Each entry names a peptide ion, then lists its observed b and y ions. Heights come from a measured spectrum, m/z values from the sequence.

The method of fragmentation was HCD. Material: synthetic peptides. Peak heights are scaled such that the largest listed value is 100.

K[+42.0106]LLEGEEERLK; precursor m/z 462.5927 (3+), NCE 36
1102.574 : 7.0 <y9>
989.490 : 64.0 <y8>
860.447 : 100.0 <y7>
803.426 : 12.0 <y6>
674.383 : 45.0 <y5>
608.333 : 5.0 <y10++>
551.791 : 19.0 <y9++>
545.341 : 41.0 <y4>
495.249 : 17.0 <y8++>
430.727 : 19.0 <y7++>
416.298 : 18.0 <y3>
402.217 : 2.0 <y6++>
397.281 : 19.0 <b3>
337.695 : 2.0 <y5++>
284.197 : 32.0 <b2>
273.174 : 2.0 <y4++>
260.197 : 6.0 <y2>
147.113 : 14.0 <y1>

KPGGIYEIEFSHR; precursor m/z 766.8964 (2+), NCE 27
1404.691 : 45.0 <y12>
1358.674 : 12.0 <b12>
1307.638 : 43.0 <y11>
1250.616 : 10.0 <y10>
1080.511 : 53.0 <y8>
987.515 : 8.0 <b9>
917.448 : 18.0 <y7>
788.405 : 27.0 <y6>
745.388 : 8.0 <b7>
702.849 : 100.0 <y12++>
675.321 : 11.0 <y5>
654.323 : 19.0 <y11++>
616.345 : 7.0 <b6>
546.278 : 19.0 <y4>
453.282 : 18.0 <b5>
399.210 : 11.0 <y3>
312.178 : 5.0 <y2>
283.176 : 6.0 <b3>
226.155 : 35.0 <b2>
175.119 : 35.0 <y1>

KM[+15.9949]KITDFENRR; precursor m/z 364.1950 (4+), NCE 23
525.770 : 15.0 <y8++>
469.228 : 100.0 <y7++>
442.559 : 25.0 <y10+++>
418.704 : 60.0 <y6++>
404.233 : 10.0 <b3>
361.191 : 55.0 <y5++>
350.849 : 5.0 <y8+++>
313.154 : 5.0 <y7+++>
276.138 : 5.0 <b2>
223.135 : 50.0 <y3++>

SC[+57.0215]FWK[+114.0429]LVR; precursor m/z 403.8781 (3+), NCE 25
823.356 : 5.0 <b5>
815.489 : 11.0 <y5>
629.409 : 40.0 <y4>
581.218 : 10.0 <b4>
561.797 : 8.0 <y7++>
481.782 : 36.0 <y6++>
412.181 : 6.0 <b5++>
408.248 : 31.0 <y5++>
395.138 : 23.0 <b3>
387.271 : 100.0 <y3>
315.208 : 26.0 <y4++>
274.187 : 39.0 <y2>
248.070 : 45.0 <b2>
194.139 : 2.0 <y3++>
175.119 : 23.0 <y1>

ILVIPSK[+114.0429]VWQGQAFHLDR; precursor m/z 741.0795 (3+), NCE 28
1356.681 : 3.0 <y11>
1257.612 : 8.0 <y10>
1071.533 : 5.0 <y9>
998.032 : 16.0 <y16++>
948.497 : 21.0 <y15++>
943.474 : 9.0 <y8>
891.955 : 100.0 <y14++>
886.453 : 1.0 <y7>
843.429 : 5.0 <y13++>
799.913 : 2.0 <y12++>
758.394 : 3.0 <y6>
687.357 : 3.0 <y5>
678.844 : 1.0 <y11++>
629.310 : 1.0 <y10++>
540.289 : 4.0 <y4>
536.270 : 1.0 <y9++>
439.328 : 5.0 <b4>
403.230 : 2.0 <y3>
326.244 : 37.0 <b3>
290.146 : 1.0 <y2>
227.175 : 35.0 <b2>
175.119 : 4.0 <y1>

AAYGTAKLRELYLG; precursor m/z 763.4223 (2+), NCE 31
1383.763 : 19.0 <y12>
1337.721 : 20.0 <b12>
1220.700 : 65.0 <y11>
1174.658 : 21.0 <b11>
1163.678 : 32.0 <y10>
1062.631 : 55.0 <y9>
1061.574 : 9.0 <b10>
991.594 : 49.0 <y8>
932.531 : 6.0 <b9>
863.499 : 54.0 <y7>
776.430 : 12.0 <b8>
750.414 : 30.0 <y6>
727.904 : 30.0 <y13++>
725.906 : 58.0 <b13++>
692.385 : 100.0 <y12++>
669.364 : 74.0 <b12++>
663.346 : 3.0 <b7>
610.854 : 46.0 <y11++>
587.833 : 40.0 <b11++>
582.343 : 13.0 <y10++>
535.251 : 11.0 <b6>
531.291 : 23.0 <b10++>
496.300 : 2.0 <y8++>
466.769 : 5.0 <b9++>
464.214 : 17.0 <b5>
363.166 : 20.0 <b4>
352.187 : 12.0 <y3>
306.145 : 22.0 <b3>
189.123 : 32.0 <y2>
143.081 : 22.0 <b2>

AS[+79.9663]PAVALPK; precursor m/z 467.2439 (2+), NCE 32
695.445 : 20.0 <y7>
598.392 : 79.0 <y6>
527.355 : 42.0 <y5>
428.287 : 29.0 <y4>
357.250 : 12.0 <y3>
348.226 : 29.0 <y7++>
244.166 : 100.0 <y2>
239.043 : 11.0 <b2>
147.113 : 11.0 <y1>

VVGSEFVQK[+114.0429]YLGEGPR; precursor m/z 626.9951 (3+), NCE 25
1260.670 : 4.0 <y10>
1161.601 : 8.0 <y9>
1088.573 : 1.0 <b9>
1033.542 : 7.0 <y8>
890.455 : 22.0 <y15++>
846.436 : 2.0 <b8>
840.921 : 100.0 <y14++>
812.410 : 6.0 <y13++>
791.405 : 16.0 <y7>
768.894 : 3.0 <y12++>
718.377 : 2.0 <b7>
704.373 : 7.0 <y11++>
630.838 : 5.0 <y10++>
628.341 : 12.0 <y6>
619.309 : 3.0 <b6>
581.304 : 3.0 <y9++>
517.275 : 3.0 <y8++>
515.257 : 25.0 <y5>
458.236 : 2.0 <y4>
329.193 : 8.0 <y3>
272.172 : 2.0 <y2>
256.166 : 2.0 <b3>
199.144 : 20.0 <b2>

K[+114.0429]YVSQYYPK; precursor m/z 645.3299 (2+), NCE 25
1047.515 : 42.0 <y8>
1046.494 : 63.0 <b7>
884.451 : 100.0 <y7>
883.431 : 17.0 <b6>
785.383 : 67.0 <y6>
720.367 : 8.0 <b5>
698.351 : 9.0 <y5>
592.309 : 3.0 <b4>
570.292 : 10.0 <y4>
505.277 : 34.0 <b3>
407.229 : 17.0 <y3>
406.208 : 29.0 <b2>
244.166 : 85.0 <y2>
147.113 : 5.0 <y1>

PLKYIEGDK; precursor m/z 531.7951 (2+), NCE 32
965.530 : 38.0 <y8>
916.477 : 6.0 <b8>
852.446 : 100.0 <y7>
801.451 : 2.0 <b7>
744.429 : 4.0 <b6>
724.351 : 79.0 <y6>
615.386 : 3.0 <b5>
561.288 : 24.0 <y5>
502.302 : 12.0 <b4>
483.269 : 12.0 <y8++>
458.742 : 2.0 <b8++>
448.204 : 23.0 <y4>
426.727 : 17.0 <y7++>
339.239 : 9.0 <b3>
319.161 : 22.0 <y3>
262.140 : 5.0 <y2>
211.144 : 31.0 <b2>
147.113 : 19.0 <y1>

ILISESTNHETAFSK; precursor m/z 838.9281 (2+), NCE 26
1563.765 : 1.0 <y14>
1530.743 : 4.0 <b14>
1450.681 : 24.0 <y13>
1443.711 : 13.0 <b13>
1337.597 : 50.0 <y12>
1296.643 : 9.0 <b12>
1250.565 : 15.0 <y11>
1225.606 : 5.0 <b11>
1124.558 : 6.0 <b10>
1121.522 : 29.0 <y10>
1034.490 : 12.0 <y9>
995.516 : 4.0 <b9>
933.442 : 9.0 <y8>
858.457 : 1.0 <b8>
819.400 : 10.0 <y7>
782.386 : 32.0 <y14++>
725.844 : 100.0 <y13++>
682.341 : 7.0 <y6>
669.302 : 48.0 <y12++>
648.825 : 2.0 <b12++>
643.366 : 1.0 <b6>
625.786 : 6.0 <y11++>
613.307 : 2.0 <b11++>
561.265 : 6.0 <y10++>
556.334 : 3.0 <b5>
553.298 : 10.0 <y5>
452.250 : 7.0 <y4>
427.292 : 4.0 <b4>
381.213 : 12.0 <y3>
340.259 : 9.0 <b3>
234.145 : 19.0 <y2>
227.175 : 62.0 <b2>
147.113 : 7.0 <y1>